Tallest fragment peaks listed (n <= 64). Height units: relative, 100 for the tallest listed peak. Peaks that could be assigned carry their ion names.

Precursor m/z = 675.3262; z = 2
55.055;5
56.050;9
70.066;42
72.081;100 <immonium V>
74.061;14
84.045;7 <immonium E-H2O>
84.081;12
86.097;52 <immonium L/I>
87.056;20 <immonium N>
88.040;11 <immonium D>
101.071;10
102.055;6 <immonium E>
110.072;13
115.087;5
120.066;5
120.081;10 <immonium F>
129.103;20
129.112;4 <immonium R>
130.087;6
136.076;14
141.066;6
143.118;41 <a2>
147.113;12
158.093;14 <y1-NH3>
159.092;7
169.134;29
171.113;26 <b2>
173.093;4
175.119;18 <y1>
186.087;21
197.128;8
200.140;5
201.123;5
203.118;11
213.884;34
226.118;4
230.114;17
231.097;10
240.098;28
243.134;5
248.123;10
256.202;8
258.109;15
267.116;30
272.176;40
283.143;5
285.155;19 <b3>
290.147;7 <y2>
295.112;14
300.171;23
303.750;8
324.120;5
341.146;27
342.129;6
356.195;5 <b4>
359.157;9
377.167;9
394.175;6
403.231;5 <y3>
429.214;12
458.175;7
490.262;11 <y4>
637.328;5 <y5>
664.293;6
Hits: {"VANAENNFSLDR": "good"}
Theoretical neutral mass: 1348.6371 Da | Precursor mass error: +0.5 ppm | Explained intensity: 38% | Protein's organism: Fructobacillus tropaeoli | Specificity: one end was not made by the enzyme | Residues the ladder does not order: V1-A2, E5-N7

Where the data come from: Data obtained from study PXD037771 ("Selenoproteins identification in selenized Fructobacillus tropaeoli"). This sample is of Fructobacillus tropaeoli origin. Experimental condition: strain: CRL 2034; material: cell-free extract; medium: MRSf; time: 24 h growth; extract: size-exclusion chromatography selenium peak fraction, trypsin digest. Protease: trypsin. Which instrument and fragmentation? Q Exactive HF and HCD.